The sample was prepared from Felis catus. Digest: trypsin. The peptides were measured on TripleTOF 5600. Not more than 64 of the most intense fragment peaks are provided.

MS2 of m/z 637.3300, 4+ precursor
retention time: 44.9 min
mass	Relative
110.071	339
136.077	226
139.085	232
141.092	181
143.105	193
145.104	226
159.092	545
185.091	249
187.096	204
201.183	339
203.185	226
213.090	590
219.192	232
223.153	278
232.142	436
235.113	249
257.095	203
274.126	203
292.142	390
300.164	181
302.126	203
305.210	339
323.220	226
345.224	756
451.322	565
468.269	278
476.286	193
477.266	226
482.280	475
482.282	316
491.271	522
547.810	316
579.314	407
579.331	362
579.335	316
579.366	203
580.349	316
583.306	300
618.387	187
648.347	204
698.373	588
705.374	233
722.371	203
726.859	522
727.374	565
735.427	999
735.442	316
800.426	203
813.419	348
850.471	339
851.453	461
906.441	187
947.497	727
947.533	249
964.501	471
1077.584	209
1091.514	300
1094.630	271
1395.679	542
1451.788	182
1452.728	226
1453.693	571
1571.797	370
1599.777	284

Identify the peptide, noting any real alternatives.
[iTRAQ8plex]-YDRLEIWDGFPDVGPHIGR 99%

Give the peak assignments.
* 735.427 = y7
* 345.224 = y3
* 947.497 = y9
* 698.373 = b8++
* 159.092 = W immonium
* 491.271 = b5++
* 726.859 = y13++
* 964.501 = b5-NH3
* 232.142 = y2
* 292.142 = int GPH
* 110.071 = H immonium
* 305.210 = intact tag
* 482.282 = y4
* 547.810 = b6++
* 579.335 = y5
* 583.306 = b2
* 468.269 = b1
* 1094.630 = b6
* 136.077 = Y immonium
* 1452.728 = b9
* 1077.584 = b6-NH3
* 722.371 = b3-NH3
* 906.441 = b12++

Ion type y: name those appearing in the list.
y2, y3, y4, y5, y7, y9 and y13.